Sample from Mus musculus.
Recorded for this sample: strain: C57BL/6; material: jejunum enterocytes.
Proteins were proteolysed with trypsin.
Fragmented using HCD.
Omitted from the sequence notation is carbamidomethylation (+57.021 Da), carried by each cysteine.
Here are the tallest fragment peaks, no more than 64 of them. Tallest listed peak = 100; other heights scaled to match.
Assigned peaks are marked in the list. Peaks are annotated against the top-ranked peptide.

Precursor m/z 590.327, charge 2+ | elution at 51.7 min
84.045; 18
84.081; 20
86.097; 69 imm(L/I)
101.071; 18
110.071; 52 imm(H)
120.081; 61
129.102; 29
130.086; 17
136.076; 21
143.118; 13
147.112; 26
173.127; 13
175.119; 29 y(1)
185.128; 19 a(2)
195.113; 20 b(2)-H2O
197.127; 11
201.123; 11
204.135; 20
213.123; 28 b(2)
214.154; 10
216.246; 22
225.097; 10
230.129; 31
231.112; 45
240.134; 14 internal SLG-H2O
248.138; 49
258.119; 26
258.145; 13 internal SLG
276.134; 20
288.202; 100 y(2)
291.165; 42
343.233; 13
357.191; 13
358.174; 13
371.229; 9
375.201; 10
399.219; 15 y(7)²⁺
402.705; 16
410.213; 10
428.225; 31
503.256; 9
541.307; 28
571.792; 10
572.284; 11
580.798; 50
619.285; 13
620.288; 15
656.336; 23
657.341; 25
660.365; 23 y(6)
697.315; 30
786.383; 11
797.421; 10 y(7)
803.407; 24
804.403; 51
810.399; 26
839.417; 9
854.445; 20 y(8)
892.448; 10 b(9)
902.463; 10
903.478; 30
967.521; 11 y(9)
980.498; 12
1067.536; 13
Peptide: [Delta:H(2)C(2)]-VSLGHSVADLR (80%)
Precursor neutral mass: 1178.639 Da